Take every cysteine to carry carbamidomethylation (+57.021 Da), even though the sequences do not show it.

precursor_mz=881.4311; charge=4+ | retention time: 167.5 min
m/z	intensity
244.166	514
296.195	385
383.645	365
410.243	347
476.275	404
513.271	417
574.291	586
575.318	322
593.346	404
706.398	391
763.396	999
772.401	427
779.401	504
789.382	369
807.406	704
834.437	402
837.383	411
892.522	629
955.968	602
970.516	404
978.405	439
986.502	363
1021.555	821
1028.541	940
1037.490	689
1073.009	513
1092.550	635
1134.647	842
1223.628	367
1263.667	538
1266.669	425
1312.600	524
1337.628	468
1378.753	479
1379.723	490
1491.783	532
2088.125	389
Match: ALFEAAGFPVVNYAYYDAASHGLNFAGMVESLK, 60%
Neutral mass: 3521.695 Da
Assigned peaks: 476.275 -> y4, 763.396 -> y7, 834.437 -> y8, 807.406 -> b8, 1379.723 -> b13, 789.382 -> b8-H2O

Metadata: The sample comes from Cupriavidus metallidurans CH34. The sample: medium: Tris-buffered mineral salt medium with sodium gluconate. Proteolysis: trypsin. MS instrument: Orbitrap Exploris 480 | fragmentation: HCD.